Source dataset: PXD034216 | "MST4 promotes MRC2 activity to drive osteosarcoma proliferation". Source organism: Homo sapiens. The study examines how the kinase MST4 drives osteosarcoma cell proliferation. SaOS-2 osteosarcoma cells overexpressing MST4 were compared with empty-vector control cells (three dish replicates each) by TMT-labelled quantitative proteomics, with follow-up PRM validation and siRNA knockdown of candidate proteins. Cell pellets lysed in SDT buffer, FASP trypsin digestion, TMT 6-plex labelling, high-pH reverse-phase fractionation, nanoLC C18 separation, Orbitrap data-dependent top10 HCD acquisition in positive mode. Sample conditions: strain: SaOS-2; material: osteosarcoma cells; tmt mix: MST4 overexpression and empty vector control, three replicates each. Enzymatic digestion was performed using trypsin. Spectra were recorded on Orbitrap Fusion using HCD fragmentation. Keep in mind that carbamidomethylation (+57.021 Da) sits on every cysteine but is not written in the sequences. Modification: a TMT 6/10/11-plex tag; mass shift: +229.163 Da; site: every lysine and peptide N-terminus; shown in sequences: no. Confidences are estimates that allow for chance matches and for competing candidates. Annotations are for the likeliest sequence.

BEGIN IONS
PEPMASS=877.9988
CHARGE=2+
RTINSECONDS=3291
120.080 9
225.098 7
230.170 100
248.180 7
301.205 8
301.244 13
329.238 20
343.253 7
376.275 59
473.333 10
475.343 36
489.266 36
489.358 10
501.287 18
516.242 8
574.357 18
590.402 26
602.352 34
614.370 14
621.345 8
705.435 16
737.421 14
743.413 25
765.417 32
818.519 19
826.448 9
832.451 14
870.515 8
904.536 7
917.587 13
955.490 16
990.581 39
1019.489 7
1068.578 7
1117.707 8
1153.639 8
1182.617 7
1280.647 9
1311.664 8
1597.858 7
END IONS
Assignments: y1 at 376.275, y2 at 475.343, y7 at 990.581, y8 at 1153.639, b1 at 329.238, b2 at 489.266, b3 at 602.352, b4 at 765.417, b9 at 1280.647, a1 at 301.244, a3 at 574.357, a4 at 737.421, int. PGFVD at 516.242, F immonium at 120.080, cleaved tag at 230.170
Top candidate: VCLYPGFVDVK
Conf.: 99%
Error: -0.7 ppm
Intensity explained: 60%
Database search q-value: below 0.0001
Protein: Alpha-ketoglutarate-dependent dioxygenase alkB homolog 3 (ALKBH3, Q96Q83)
Organism: Homo sapiens